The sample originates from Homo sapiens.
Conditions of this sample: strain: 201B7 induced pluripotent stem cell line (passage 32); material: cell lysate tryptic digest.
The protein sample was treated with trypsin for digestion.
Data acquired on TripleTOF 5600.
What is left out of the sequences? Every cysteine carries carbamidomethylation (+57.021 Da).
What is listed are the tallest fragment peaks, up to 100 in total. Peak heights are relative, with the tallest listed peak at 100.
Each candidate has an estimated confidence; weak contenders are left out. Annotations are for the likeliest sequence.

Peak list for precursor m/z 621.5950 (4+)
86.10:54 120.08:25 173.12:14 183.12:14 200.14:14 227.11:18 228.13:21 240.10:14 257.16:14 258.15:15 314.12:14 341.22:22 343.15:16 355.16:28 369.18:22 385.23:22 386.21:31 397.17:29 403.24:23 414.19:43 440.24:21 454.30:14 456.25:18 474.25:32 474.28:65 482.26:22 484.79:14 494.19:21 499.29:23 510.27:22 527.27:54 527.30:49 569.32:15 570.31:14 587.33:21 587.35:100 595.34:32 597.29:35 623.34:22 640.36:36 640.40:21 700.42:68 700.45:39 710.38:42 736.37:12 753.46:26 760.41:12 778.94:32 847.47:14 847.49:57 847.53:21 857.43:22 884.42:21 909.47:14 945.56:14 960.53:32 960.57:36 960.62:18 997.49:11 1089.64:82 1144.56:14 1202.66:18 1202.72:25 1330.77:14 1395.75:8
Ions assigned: {"imm F": 120.08, "y2-H2O": 257.16, "y2-NH3": 258.15, "y3-NH3": 386.21, "b4-NH3": 397.17, "y3": 403.24, "internal-LNII": 454.30, "internal-DLNI": 456.25, "b5": 527.27, "y5": 587.35, "internal-PEQLE": 597.29, "b6-NH3": 623.34, "b6": 640.36, "b7": 753.46, "y13^2": 778.94, "y7": 847.49, "y8": 960.57, "y9": 1089.64, "y10": 1202.72, "y11": 1330.77}
Sequence: ADLNIILSSPEQLELFLLAQQK (confidence 99%)
Mods: none | Chemical formula: C113H187N27O35 | Theoretical neutral mass: 2482.3683 Da | Mass error: -7.0 ppm | Intensity explained: 39% | Cleavages seen: 11 of 21 | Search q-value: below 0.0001 | Source protein: Myb-binding protein 1A (MYBBP1A, Q9BQG0) | Position in protein: 203-224 | Taxon: Homo sapiens | Observed mass: 2482.351 Da | Stretches of unproven order: A1-I5, P10-E11, F16-L17, L18-A19, Q20-K22